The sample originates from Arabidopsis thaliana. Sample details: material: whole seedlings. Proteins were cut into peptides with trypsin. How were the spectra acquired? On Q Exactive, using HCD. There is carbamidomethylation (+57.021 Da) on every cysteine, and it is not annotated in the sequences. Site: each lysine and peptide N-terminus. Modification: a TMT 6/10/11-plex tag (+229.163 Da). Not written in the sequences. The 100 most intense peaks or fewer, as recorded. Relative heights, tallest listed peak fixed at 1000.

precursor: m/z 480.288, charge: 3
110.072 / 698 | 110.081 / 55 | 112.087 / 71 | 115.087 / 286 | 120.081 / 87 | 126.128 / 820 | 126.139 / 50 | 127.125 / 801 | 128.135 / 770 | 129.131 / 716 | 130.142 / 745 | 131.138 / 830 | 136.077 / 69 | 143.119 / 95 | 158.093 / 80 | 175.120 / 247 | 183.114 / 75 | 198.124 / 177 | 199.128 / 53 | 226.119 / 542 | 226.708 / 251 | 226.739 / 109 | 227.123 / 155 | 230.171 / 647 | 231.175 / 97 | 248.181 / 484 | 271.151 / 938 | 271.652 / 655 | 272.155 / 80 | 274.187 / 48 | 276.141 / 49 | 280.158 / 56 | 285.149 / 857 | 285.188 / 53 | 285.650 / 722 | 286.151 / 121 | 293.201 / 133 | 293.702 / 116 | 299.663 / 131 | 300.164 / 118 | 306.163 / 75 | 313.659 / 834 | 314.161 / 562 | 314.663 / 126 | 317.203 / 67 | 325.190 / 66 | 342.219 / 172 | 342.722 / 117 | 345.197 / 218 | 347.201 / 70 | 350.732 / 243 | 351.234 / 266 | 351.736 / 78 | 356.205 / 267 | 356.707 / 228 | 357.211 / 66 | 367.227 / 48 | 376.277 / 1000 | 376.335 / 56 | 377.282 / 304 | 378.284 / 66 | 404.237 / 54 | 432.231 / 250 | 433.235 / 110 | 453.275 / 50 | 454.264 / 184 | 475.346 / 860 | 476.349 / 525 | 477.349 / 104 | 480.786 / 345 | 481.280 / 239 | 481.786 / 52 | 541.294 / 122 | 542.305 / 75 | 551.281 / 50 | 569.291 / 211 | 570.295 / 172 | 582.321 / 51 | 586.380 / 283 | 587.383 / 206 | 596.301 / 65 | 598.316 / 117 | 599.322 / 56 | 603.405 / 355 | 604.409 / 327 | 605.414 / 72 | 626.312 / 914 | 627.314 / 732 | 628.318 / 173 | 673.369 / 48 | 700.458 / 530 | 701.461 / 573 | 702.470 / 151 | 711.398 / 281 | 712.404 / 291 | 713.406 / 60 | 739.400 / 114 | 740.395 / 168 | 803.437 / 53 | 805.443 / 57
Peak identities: 376.277 [y1 +K] | 475.346 [y2 +V] | 603.405 [y3 +Q] | 700.458 [y4 +P] | 350.732 [y4++] | 345.197 [b1 +D] | 432.231 [b2 +S] | 569.291 [b3 +H] | 285.149 [b3++] | 626.312 [b4 +G] | 313.659 [b4++] | 739.400 [b5 +I] | 586.380 [y3-NH3] | 342.219 [y4-NH3++] | 551.281 [b3-H2O] | 276.141 [b3-H2O++] | 317.203 [a1] | 404.237 [a2] | 541.294 [a3] | 598.316 [a4] | 711.398 [a5] | 198.124 [internal-PQ-CO] | 226.119 [internal-PQ] | 325.190 [internal-PQV] | 110.072 [immonium H] | 230.171 [whole tag] | 126.128 [reporter ion] | 127.125 [reporter ion] | 128.135 [reporter ion] | 129.131 [reporter ion] | 130.142 [reporter ion] | 131.138 [reporter ion] | 199.128 [internal-PQ-CO isotope] | 227.123 [internal-PQ isotope] | 231.175 [whole tag isotope] | 314.161 [b4++ isotope] | 314.663 [b4++ 2nd isotope] | 342.722 [y4-NH3++ isotope] | 377.282 [y1 isotope] | 378.284 [y1 2nd isotope] | 433.235 [b2 isotope] | 476.349 [y2 isotope] | 477.349 [y2 2nd isotope] | 542.305 [a3 isotope] | 587.383 [y3-NH3 isotope] | 599.322 [a4 isotope] | 627.314 [b4 isotope] | 628.318 [b4 2nd isotope]
Assignment: DSHGIPQVK
ID confidence: 0.99
Share of listed intensity explained: 66%; Precursor neutral mass: 1437.842 Da